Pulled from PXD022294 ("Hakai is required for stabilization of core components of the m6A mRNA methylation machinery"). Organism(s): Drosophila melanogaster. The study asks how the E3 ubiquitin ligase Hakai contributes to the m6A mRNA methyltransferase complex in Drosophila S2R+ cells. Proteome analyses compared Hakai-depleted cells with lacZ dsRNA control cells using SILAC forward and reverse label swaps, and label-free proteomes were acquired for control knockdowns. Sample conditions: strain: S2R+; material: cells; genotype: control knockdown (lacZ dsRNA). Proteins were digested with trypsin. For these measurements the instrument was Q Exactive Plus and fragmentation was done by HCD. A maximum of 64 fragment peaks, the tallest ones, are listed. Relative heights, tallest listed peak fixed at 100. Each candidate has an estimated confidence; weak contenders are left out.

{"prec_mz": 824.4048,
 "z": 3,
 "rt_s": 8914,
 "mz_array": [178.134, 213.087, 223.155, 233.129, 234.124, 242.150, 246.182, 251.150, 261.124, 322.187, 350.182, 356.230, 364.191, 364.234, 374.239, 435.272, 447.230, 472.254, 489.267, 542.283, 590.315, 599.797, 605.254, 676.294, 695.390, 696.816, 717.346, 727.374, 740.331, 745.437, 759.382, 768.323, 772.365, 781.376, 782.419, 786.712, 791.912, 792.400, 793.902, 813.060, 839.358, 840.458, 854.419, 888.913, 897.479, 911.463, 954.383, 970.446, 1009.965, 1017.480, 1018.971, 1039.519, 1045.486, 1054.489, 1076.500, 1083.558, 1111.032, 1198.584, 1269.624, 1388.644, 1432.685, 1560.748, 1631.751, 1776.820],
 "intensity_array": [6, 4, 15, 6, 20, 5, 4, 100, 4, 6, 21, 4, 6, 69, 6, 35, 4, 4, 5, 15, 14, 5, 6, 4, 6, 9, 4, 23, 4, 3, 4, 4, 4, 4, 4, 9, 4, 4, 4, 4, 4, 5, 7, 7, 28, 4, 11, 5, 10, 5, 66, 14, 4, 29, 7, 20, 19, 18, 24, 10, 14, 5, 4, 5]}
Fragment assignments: 246.182 y2 +VK, 374.239 y3 +Q, 489.267 y4 +D, 590.315 y5 +T, 727.374 y6 +H, 364.191 y6++, 840.458 y7 +L, 897.479 y8 +G, 1083.558 y9 +W, 542.283 y9++, 1198.584 y10 +D, 599.797 y10++, 1269.624 y11 +A, 1432.685 y12 +Y, 1560.748 y13 +Q, 1776.820 y15 +SE, 888.913 y15++, 970.446 y16++ +Y, 1018.971 y17++ +P, 1054.489 y18++ +A, 1111.032 y19++ +L, 786.712 y20+++ +H, 251.150 b2 +LH, 364.234 b3 +L, 435.272 b4 +A, 695.390 b6 +PY, 782.419 b7 +S, 911.463 b8 +E, 1039.519 b9 +Q, 1388.644 b12 +YAD, 1631.751 b14 +WG, 356.230 y3-H2O, 772.365 y13-NH3++, 1009.965 y17-H2O++, 1045.486 y18-H2O++, 447.230 b8-H2O++, 223.155 a2, 233.129 internal PY-CO, 261.124 internal PY, 322.187 internal HLA, 605.254 internal PYSEQ, 768.323 internal PYSEQY
Proposed peptide: LHLAPYSEQYADWGLHTDQVK
Estimated probability: 0.99
Close rivals: none
Chemical formula: C113H163N29O34
Monoisotopic mass: 2470.1917 Da
Mass error: +0.3 ppm
Explained intensity: 82%
Bonds covered: 19 of 20